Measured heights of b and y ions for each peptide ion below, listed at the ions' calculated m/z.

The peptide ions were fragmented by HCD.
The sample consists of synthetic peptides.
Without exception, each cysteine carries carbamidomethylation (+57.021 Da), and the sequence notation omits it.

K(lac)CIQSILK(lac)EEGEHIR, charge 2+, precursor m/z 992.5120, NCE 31
175.119 [100] (y1)
288.203 [27] (y2)
425.262 [48] (y3)
474.238 [8] (b3)
554.305 [13] (y4)
611.326 [48] (y5)
689.329 [18] (b5)
691.867 [11] (y11++)
715.863 [8] (b11++)
740.369 [39] (y6)
869.411 [72] (y7)
1069.527 [49] (y8)
1182.611 [93] (y9)
1295.695 [54] (y10)
1382.727 [69] (y11)
1510.786 [37] (y12)
1623.870 [32] (y13)

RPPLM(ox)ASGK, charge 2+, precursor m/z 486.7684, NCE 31
147.113 [81] (y1)
204.134 [100] (y2)
254.161 [16] (b2)
291.166 [49] (y3)
306.170 [45] (b5++)
341.689 [7] (b6++)
362.203 [11] (y4)
385.205 [2] (b7++)
408.718 [43] (y8++)
464.298 [28] (b4)
611.333 [16] (b5)
622.323 [6] (y6)
682.370 [18] (b6)
769.403 [58] (b7)
816.428 [55] (y8)
826.424 [65] (b8)

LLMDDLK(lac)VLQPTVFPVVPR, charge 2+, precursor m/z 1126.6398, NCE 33
175.119 [10] (y1)
227.175 [9] (b2)
272.172 [27] (y2)
358.216 [2] (b3)
371.240 [8] (y3)
470.309 [2] (y4)
473.243 [4] (b4)
567.361 [34] (y5)
588.270 [11] (b5)
701.354 [7] (b6)
714.430 [18] (y6)
813.498 [3] (y7)
843.463 [4] (b14++)
901.470 [7] (b7)
914.546 [4] (y8)
1000.538 [5] (b8)
1011.599 [100] (y9)
1139.657 [35] (y10)
1252.741 [46] (y11)
1351.810 [28] (y12)
1551.926 [8] (y13)